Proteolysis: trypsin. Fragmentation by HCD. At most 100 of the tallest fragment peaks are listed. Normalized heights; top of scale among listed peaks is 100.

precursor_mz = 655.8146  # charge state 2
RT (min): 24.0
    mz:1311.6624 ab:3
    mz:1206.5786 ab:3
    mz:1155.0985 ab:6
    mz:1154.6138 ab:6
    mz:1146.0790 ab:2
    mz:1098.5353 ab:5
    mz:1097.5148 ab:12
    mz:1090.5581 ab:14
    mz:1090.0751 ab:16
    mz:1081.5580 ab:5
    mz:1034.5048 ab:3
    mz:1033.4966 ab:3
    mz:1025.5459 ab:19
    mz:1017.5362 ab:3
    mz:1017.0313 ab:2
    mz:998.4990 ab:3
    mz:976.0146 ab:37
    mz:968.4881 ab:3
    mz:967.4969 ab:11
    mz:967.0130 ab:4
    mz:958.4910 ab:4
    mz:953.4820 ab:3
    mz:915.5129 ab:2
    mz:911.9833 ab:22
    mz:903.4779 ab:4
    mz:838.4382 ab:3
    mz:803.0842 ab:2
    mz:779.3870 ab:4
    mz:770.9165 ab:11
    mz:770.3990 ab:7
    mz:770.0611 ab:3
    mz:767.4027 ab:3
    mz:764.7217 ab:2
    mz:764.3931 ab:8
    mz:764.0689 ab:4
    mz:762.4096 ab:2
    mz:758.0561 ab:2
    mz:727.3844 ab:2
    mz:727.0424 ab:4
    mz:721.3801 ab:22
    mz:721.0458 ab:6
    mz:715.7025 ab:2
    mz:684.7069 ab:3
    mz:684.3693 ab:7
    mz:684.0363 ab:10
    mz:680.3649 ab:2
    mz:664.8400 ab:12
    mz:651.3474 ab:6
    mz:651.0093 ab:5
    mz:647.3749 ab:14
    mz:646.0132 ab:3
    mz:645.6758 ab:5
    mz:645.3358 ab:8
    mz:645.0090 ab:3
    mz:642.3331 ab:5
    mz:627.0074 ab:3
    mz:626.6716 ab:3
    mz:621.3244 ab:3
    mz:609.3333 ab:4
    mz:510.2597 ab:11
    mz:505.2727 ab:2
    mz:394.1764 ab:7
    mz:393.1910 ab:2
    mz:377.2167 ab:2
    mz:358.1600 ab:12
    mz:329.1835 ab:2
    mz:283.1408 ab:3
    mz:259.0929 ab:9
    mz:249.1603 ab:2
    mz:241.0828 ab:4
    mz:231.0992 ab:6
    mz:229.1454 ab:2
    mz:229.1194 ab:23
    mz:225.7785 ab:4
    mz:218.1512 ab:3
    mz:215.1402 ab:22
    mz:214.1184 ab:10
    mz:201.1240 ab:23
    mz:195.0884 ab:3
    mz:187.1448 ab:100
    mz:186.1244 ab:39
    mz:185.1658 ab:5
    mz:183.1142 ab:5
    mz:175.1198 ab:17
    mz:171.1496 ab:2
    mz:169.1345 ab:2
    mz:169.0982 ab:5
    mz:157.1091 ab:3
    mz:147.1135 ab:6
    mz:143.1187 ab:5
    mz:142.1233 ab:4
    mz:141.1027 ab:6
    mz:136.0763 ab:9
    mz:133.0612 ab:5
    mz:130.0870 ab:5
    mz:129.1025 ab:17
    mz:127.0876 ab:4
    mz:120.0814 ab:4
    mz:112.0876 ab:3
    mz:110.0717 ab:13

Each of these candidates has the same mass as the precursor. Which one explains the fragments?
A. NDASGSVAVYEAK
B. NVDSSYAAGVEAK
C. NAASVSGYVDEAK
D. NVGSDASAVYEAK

D fits best. How many b and y ions does each candidate match? 6 for A, 4 for B, 2 for C and 9 for D.

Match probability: 99%
Matched peaks: [(129.10, "y(1)-H2O"), (130.09, "y(1)-NH3"), (136.08, "imm(Y)"), (147.11, "y(1)"), (186.12, "a(2)"), (201.12, "y(2)-NH3"), (214.12, "b(2)"), (218.15, "y(2)"), (329.18, "y(3)-H2O"), (510.26, "y(4)"), (609.33, "y(5)"), (680.36, "y(6)"), (767.40, "y(7)"), (838.44, "y(8)"), (1097.51, "y(11)")]